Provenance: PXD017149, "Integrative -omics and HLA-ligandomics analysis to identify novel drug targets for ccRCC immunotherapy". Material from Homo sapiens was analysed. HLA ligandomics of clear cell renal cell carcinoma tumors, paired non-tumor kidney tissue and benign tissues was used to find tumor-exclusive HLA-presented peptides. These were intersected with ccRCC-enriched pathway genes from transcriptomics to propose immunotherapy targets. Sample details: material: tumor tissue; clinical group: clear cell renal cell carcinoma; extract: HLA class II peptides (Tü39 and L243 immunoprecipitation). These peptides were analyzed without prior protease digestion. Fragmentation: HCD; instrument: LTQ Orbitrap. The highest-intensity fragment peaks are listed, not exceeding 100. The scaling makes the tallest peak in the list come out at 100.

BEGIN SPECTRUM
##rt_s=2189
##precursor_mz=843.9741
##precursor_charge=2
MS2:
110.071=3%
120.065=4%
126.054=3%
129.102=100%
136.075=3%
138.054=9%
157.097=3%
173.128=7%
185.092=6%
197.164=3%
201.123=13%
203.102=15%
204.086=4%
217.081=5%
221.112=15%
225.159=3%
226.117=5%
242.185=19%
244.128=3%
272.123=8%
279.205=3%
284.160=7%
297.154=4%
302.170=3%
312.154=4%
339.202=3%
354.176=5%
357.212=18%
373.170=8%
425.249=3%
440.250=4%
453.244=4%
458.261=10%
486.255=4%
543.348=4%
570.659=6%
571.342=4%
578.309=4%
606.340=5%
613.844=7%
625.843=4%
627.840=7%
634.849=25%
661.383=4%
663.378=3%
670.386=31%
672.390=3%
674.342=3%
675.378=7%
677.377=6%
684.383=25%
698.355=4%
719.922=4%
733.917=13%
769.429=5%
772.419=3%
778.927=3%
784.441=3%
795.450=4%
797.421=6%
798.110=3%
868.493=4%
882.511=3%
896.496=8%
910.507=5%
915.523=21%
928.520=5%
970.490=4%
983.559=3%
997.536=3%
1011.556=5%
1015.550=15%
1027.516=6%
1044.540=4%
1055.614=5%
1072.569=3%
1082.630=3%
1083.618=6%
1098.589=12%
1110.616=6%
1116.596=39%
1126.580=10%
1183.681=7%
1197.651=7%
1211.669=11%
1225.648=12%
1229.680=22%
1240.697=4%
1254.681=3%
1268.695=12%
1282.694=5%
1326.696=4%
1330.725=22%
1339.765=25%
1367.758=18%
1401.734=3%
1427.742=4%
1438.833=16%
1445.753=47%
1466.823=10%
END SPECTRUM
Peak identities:
129.102 → int. GV-CO
1445.753 → y14
1116.596 → y11
684.383 → b13^2+
634.849 → b12^2+
1339.765 → a13
1330.725 → y13
1229.680 → y12
915.523 → b8
242.185 → b2
1367.758 → b13
357.212 → b3
1438.833 → a14
221.112 → y2
1015.550 → y10
203.102 → y2-H2O
201.123 → int. VT
733.917 → b14^2+
1268.695 → b12
1098.589 → y11-H2O
1211.669 → b11
1466.823 → b14
458.261 → b4
173.128 → int. VT-CO
1183.681 → a11
1083.618 → b10
1055.614 → a10
354.176 → int. PAQG
606.340 → b11^2+
928.520 → y9
910.507 → y9-H2O
217.081 → int. DT
453.244 → int. PAQGV
120.065 → y1
571.342 → b5
543.348 → a5
1427.742 → y14-H2O
297.154 → int. PAQ
625.843 → b12-H2O^2+
440.250 → b4-H2O
1240.697 → a12
339.202 → b3-H2O
784.441 → b15^2+
997.536 → y10-H2O
225.159 → b2-NH3
302.170 → y3-H2O
244.128 → int. KD
672.390 → b6
772.419 → y8
157.097 → int. GV
Likeliest peptide: LKDTLTSRPAQGVVTT (0.99)
Modified residues: none
Molecular formula: C72H127N21O25
Calculated mass: 1685.9312 Da
Explained intensity: 70%
Backbone bonds with an ion: 13 of 15
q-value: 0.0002
Source protein: Fibronectin (FN1, P02751)
Location: 1886-1901
Taxon: Homo sapiens
Neutral mass: 1685.934 Da
Order not shown by the fragments: L1-K2, P9-A10